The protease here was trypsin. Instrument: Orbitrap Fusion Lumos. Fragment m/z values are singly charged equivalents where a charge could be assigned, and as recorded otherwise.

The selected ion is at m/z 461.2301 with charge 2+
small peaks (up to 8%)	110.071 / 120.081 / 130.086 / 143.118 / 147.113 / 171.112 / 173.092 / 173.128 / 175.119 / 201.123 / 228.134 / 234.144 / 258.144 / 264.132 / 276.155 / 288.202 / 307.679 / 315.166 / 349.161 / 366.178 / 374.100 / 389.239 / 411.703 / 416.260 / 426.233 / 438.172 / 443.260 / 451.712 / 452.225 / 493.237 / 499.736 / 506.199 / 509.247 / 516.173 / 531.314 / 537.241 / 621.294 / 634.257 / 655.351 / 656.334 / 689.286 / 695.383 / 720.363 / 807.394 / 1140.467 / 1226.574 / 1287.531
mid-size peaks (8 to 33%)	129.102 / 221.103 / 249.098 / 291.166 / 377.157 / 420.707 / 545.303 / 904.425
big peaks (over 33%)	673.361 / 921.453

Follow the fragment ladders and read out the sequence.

Precursor record: m/z 461.2301 | charge 2+ | neutral mass 920.446 Da.

Start at 19.018 (water plus a proton) and follow the y series from the C-terminus:
y1 175.119: +156.101 = R
y2 288.202: +113.083 = L/I
y3 416.260: +128.058 = Q
y4 545.303: +129.043 = E
y5 673.361: +128.058 = Q
Remaining mass between the last y ion and MH+: 248.09 = tentatively M(+15.99) + T, order unknown

b series, N-terminal residue first, counted from a proton (1.007):
b2 249.098: +248.091 = tentatively M(+15.99) + T, order unknown
b3 377.157: +128.059 = Q
b4 506.199: +129.042 = E
b5 634.257: +128.058 = Q
Difference between MH+ less water and the last b ion: 269.19 = tentatively L/I + R, order unknown

Partial sequence: {248.091}QEQLR. L is written for L/I.

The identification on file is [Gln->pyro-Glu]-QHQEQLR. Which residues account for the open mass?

[Gln->pyro-Glu]-QH accounts for the 248.091 gap (calc. 248.091).
Peptide mass: 920.446 Da (calculated).

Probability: 99%
Interpreted peaks: 110.071 (immonium H); 175.119 (y1); 221.103 (a2); 249.098 (b2); 288.202 (y2); 349.161 (a3); 377.157 (b3); 416.260 (y3); 452.225 (p-H2O^2+); 506.199 (b4); 545.303 (y4); 634.257 (b5); 655.351 (y5-H2O); 656.334 (y5-NH3); 673.361 (y5); 921.453 (p)